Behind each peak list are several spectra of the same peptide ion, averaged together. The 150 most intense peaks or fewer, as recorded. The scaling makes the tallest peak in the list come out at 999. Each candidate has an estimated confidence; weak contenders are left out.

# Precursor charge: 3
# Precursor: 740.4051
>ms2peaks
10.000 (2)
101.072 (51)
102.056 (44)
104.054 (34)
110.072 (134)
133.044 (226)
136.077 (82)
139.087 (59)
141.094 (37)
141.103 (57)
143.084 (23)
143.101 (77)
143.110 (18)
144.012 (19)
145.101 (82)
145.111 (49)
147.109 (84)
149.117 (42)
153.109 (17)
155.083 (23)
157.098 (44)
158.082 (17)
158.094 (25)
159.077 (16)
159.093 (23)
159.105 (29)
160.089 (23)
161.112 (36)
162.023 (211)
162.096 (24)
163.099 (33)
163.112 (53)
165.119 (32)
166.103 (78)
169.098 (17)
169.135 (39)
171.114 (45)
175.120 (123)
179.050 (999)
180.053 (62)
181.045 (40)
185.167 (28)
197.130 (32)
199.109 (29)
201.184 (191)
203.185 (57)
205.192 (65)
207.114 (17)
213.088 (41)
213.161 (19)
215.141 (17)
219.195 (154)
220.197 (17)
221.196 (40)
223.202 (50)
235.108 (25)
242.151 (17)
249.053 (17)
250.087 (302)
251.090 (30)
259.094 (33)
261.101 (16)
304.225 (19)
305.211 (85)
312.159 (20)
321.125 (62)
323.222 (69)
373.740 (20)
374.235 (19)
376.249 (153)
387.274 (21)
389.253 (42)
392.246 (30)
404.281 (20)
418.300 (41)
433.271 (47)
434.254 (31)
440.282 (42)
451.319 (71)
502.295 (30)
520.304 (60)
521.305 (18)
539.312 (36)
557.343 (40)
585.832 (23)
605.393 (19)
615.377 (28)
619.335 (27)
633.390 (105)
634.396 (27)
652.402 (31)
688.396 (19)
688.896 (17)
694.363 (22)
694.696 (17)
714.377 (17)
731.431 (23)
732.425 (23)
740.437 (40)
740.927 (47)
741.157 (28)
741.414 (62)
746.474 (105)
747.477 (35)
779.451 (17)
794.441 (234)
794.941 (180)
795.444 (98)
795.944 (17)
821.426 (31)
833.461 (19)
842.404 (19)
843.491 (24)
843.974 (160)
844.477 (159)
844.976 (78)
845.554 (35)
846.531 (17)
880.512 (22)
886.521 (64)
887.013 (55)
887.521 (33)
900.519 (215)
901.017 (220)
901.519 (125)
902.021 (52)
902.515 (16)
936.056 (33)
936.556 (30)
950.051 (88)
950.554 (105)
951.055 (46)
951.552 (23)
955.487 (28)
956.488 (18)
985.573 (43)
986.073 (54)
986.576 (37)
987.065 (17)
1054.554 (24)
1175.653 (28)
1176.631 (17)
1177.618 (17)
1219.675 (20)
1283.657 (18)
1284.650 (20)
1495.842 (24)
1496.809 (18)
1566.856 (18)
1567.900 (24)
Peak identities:
C(cam) immonium: 133.044
internal AA: 143.084
internal SA: 159.077
internal VA: 171.114
y1: 179.050
y1 M+1: 180.053
internal LV-CO: 185.167
internal PD: 213.088
internal LV: 213.161
internal VAA: 242.151
y2: 250.087
y2 M+1: 251.090
cleaved tag: 305.211
internal PDV: 312.159
y3: 321.125
b1: 376.249
b2: 433.271
b3-H2O: 502.295
b3: 520.304
b3 M+1: 521.305
a4: 605.393
b4-H2O: 615.377
b4: 633.390
b4 M+1: 634.396
b11²⁺: 688.396
b11²⁺ M+1: 688.896
b5: 746.474
b5 M+1: 747.477
b13²⁺: 794.441
b13²⁺ M+1: 794.941
b13²⁺ M+2: 795.444
b13²⁺ M+3: 795.944
b14²⁺: 843.974
b14²⁺ M+1: 844.477
b14²⁺ M+2: 844.976
b6: 845.554
b15²⁺: 900.519
b15²⁺ M+1: 901.017
b15²⁺ M+2: 901.519
b15²⁺ M+3: 902.021
b16²⁺: 950.051
b16²⁺ M+1: 950.554
b16²⁺ M+2: 951.055
b16²⁺ M+3: 951.552
b17²⁺: 985.573
b17²⁺ M+1: 986.073
b17²⁺ M+2: 986.576
b17²⁺ M+3: 987.065
b10: 1219.675
Call: (+304.21)-AGSLLVTSADRPDVLVAAC(+57.02)
Confidence in the match: 99%
Calculated mass: 2218.1934 Da | Share of listed intensity explained: 54% | Source protein: Phosphate acetyltransferase (pta, P0A9M8) | Location: 273-291

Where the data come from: The sample is from Escherichia coli. How were the ions fragmented? By HCD.